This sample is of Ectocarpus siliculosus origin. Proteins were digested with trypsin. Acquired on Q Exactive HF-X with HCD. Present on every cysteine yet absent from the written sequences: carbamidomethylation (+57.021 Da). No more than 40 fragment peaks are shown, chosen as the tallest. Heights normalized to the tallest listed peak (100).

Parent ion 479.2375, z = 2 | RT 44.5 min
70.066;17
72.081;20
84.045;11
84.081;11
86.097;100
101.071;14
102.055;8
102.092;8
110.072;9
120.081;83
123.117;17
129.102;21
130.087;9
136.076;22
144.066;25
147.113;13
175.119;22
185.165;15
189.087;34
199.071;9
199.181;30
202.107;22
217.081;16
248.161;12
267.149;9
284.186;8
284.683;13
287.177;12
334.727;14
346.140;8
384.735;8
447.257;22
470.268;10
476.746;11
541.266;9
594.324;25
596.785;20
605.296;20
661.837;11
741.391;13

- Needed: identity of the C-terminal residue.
  Lysine [K].

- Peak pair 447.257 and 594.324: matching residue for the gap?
  The gap is 147.067, which matches phenylalanine (F), residue mass 147.068.

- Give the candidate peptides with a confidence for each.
  DTFFAQTK (confidence 99%)

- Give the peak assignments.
  147.113: y1
248.161: y2
447.257: y4
594.324: y5
741.391: y6
217.081: b2
129.102: y1-H2O
130.087: y1-NH3
199.071: b2-H2O
346.140: b3-H2O
189.087: a2
84.045: imm Q-NH3
84.081: imm K-NH3
101.071: imm Q
120.081: imm F

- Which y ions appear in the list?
  y1, y2, y4, y5 and y6.